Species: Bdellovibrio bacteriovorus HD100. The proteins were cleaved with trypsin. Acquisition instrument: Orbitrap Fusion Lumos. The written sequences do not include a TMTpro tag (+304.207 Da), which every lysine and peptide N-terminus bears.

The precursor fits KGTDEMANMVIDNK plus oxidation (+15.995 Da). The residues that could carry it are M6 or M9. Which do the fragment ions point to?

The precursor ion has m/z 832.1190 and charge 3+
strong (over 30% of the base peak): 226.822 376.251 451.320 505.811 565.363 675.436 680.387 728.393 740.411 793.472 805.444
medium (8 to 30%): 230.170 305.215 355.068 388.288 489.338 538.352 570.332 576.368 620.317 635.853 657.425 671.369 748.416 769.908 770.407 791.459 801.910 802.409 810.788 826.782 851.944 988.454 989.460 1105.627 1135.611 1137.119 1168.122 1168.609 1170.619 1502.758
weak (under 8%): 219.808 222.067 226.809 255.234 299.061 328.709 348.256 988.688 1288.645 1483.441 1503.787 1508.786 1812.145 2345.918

Modification site M9, peptide KGTDEMANM[+15.9949]VIDNK. The fragment evidence, b6(2+) at 635.853, b7(2+) at 671.369 and b8(2+) at 728.393, agrees with M9 but not with M6.

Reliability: 0.99
Interpreted peaks:
ion	m/z
y1	451.320
y2	565.363
y3	680.387
y4	793.472
b4(2+)	505.811
b5(2+)	570.332
b6(2+)	635.853
b7(2+)	671.369
b8(2+)	728.393
b9(2+)	801.910
y7-18	1135.611
prec-64(3+)	810.788
cleaved tag	305.215
b9(2+) M+1	802.409